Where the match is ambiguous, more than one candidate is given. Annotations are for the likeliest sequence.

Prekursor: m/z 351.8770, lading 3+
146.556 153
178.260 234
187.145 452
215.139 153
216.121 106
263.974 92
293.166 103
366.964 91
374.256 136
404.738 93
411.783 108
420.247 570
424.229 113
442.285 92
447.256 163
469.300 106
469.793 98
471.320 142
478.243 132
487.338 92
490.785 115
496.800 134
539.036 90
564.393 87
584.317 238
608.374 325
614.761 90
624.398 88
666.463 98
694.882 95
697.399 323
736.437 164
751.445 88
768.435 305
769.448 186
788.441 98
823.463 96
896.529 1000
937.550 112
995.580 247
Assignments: 187.145 (a2), 215.139 (b2), 374.256 (y3), 420.247 (y7 2+), 447.256 (c4), 471.320 (z4), 487.338 (y4), 584.317 (c5), 608.374 (z5), 624.398 (y5), 697.399 (c6), 736.437 (z6), 768.435 (c7), 823.463 (z7), 896.529 (c8)
Candidates, best first:
1. TISQHIAKR, 99%
Mods: none | Elemental formula: C45H80N16O13 | Matched intensity: 59% | Bonds covered: 7 of 8 | Species: Homo sapiens | Observed mass: 1052.609 Da | Order not fixed by the main ion series: T1-I2

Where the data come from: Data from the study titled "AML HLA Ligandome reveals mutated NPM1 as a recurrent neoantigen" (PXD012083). The sample derives from Homo sapiens. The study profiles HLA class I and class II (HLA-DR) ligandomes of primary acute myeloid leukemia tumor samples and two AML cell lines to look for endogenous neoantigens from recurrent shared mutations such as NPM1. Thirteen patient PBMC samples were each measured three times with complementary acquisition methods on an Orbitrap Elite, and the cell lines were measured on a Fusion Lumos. Conditions of this sample: clinical group: acute myeloid leukemia; extract: HLA-bound peptides (immunoprecipitation). Peptides analyzed as is, no protease digest. Dissociation method: EThcD.